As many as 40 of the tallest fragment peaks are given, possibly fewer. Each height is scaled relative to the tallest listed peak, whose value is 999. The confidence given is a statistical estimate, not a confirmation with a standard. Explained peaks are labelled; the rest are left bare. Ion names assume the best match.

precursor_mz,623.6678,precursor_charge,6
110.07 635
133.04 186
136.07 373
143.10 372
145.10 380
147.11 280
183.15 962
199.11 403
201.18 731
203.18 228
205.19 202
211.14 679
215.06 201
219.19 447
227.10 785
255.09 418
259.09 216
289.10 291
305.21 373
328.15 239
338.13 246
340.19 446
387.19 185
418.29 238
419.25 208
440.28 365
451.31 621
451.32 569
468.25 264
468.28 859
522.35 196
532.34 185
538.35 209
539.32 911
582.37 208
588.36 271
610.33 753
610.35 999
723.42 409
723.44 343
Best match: not identified

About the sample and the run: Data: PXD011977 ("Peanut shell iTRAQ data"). Species sampled: Arachis hypogaea. Recorded for this sample: run type: fraction series; material: shell; extract: high-pH reversed-phase peptide fraction; itraq channels: mixed treatment conditions. Protease used: trypsin. Instrument of acquisition: TripleTOF 5600.